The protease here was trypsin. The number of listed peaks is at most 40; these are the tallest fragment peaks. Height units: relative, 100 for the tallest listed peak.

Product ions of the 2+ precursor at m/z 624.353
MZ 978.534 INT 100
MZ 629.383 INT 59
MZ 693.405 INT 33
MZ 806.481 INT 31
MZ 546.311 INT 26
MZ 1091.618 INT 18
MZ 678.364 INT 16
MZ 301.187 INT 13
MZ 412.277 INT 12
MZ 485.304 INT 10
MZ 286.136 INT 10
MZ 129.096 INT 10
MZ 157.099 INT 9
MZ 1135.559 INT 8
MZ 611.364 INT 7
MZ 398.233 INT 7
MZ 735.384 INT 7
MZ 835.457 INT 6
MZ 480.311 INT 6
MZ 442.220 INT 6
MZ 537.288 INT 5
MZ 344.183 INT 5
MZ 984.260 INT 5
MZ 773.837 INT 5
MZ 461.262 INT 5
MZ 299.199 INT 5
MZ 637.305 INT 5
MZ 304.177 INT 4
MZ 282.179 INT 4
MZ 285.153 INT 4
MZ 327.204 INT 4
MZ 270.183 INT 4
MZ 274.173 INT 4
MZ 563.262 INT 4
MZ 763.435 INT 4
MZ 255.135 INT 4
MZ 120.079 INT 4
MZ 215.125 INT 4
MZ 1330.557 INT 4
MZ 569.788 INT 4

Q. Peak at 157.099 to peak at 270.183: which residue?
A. Subtraction gives 113.084, which matches the residue mass of leucine or isoleucine (L/I) (113.084).

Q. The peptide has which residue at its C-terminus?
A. Lysine (K)

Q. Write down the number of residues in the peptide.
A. 13 residues.

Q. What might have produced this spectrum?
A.
1. GVLGDLAHALGPK (99%)

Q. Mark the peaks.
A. y3 at 301.187; y5 at 485.304; y7 at 693.405; y8 at 806.481; y9++ at 461.262; y10 at 978.534; y11 at 1091.618; y11++ at 546.311; b2 at 157.099; b3 at 270.183; b4 at 327.204; b5 at 442.220; b6-H2O at 537.288; internal-LGD at 286.136

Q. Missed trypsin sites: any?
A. The peptide contains none.

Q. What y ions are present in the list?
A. y3, y5, y7, y8, y9, y10 and y11.

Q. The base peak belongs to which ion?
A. At m/z 978.534: y10, corresponding to the last 10 residues (GDLAHALGPK), charge 1+.

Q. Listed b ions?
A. b2, b3, b4 and b5.